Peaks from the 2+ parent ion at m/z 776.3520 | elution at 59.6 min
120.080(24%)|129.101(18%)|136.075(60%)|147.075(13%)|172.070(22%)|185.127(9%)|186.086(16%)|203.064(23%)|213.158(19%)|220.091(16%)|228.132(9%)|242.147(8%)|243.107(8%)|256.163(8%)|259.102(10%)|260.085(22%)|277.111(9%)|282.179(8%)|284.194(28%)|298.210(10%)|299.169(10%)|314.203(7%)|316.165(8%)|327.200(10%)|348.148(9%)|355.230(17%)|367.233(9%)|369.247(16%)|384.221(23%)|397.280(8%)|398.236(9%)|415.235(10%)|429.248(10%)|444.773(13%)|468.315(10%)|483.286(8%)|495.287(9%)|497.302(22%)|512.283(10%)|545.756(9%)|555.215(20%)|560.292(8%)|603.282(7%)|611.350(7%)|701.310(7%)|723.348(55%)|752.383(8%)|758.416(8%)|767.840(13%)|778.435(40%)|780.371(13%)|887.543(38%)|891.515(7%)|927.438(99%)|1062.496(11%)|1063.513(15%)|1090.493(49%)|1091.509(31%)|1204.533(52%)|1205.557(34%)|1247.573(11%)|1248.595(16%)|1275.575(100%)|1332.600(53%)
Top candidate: GGARAFYGFYNAGNS
Posterior probability: 0.99
PTMs: none
Formula: C70H94N20O21
Error: -0.5 ppm
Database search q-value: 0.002
From protein: Neuropeptide-Like Protein (nlp-9, H2KZL2)
Neutral mass: 1550.689 Da
Stretches of unproven order: G1-A3, R4-F6, N14-S15
Marked peaks: y2 (220.09), y3 (277.11), y4 (348.15), b3 (186.09), b6 (560.29), b7 (723.35), b8 (780.37), b9 (927.44), b10 (1090.49), b10 2+ (545.76), b11 (1204.53), b12 (1275.58), b13 (1332.60), y2-NH3 (203.06), y3-H2O (259.10), y3-NH3 (260.09), precursor-NH3 2+ (767.84), int. GN (172.07), int. NAG (243.11), imm F (120.08), imm Y (136.08)

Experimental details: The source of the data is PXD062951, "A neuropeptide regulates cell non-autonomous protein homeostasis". Species: Caenorhabditis elegans. The study asks how activating the endoplasmic reticulum unfolded protein response in glia signals to peripheral tissues in C. elegans, and which neuropeptides are involved. Endogenous neuropeptides were profiled in day 2 adult worms from different strains, with ten replicates per strain, alongside genetic screens that pointed to FLP-17. Recorded for this sample: material: whole worms (adult hermaphrodites); time: day 2 of adulthood; medium: liquid culture with E. coli OP50; extract: methanol/water/acetic acid peptide extract, delipidated, size-excluded, C18 desalted. The analysis was done without digesting the sample with a protease. Acquisition instrument: Q Exactive.